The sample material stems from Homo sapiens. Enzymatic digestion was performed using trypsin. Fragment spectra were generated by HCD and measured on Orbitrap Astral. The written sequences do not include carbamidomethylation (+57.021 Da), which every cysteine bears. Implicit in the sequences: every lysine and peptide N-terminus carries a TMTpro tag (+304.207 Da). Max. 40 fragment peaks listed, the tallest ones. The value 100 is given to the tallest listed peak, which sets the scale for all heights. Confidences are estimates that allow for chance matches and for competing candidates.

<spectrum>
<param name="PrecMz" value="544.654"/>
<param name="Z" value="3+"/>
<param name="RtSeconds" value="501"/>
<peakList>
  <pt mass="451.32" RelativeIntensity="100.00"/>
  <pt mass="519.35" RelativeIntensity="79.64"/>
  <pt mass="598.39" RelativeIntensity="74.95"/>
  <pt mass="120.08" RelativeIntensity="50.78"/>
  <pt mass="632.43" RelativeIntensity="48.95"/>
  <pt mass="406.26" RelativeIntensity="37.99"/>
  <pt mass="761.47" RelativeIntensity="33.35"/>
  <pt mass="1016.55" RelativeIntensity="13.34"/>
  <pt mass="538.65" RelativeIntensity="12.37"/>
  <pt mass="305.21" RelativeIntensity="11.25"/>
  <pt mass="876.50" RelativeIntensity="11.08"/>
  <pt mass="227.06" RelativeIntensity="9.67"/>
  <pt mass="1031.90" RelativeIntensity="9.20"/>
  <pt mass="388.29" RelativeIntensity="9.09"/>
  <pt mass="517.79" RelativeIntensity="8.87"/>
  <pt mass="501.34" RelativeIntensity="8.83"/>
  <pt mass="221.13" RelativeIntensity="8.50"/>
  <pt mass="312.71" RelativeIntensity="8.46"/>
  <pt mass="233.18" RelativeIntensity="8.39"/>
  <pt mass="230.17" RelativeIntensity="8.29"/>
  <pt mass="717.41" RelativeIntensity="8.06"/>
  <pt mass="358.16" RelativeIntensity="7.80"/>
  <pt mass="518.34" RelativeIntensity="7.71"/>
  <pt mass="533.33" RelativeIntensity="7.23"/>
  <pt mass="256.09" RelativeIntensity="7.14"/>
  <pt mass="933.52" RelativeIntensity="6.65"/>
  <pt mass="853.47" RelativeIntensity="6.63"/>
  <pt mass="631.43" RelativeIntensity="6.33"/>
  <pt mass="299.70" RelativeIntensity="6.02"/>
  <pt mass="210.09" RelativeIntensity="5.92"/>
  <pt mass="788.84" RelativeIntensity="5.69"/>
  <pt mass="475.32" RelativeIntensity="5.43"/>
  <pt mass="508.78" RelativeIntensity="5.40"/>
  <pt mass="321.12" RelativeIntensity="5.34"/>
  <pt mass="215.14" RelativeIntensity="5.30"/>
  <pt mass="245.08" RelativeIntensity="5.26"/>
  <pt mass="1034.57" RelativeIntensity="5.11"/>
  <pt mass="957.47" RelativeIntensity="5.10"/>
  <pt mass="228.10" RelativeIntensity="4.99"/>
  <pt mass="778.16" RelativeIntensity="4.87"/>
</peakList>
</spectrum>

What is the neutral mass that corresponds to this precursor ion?
1630.940 Da, the result of (m/z minus 1.00728) times 3.

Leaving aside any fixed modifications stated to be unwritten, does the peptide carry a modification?
No, nothing to report.

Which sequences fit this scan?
{"TLLEDGTFK": 0.99}

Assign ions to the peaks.
- 451.32: y1
- 519.35: b2
- 598.39: y2
- 120.08: imm F
- 632.43: b3
- 406.26: b1
- 761.47: b4
- 1016.55: b7-H2O
- 538.65: prec-H2O+++
- 305.21: whole tag
- 876.50: b5
- 227.06: internal ED-H2O
- 501.34: b2-H2O
- 358.16: internal LED
- 933.52: b6
- 853.47: y5-H2O
- 299.70: y2++
- 245.08: internal ED
- 1034.57: b7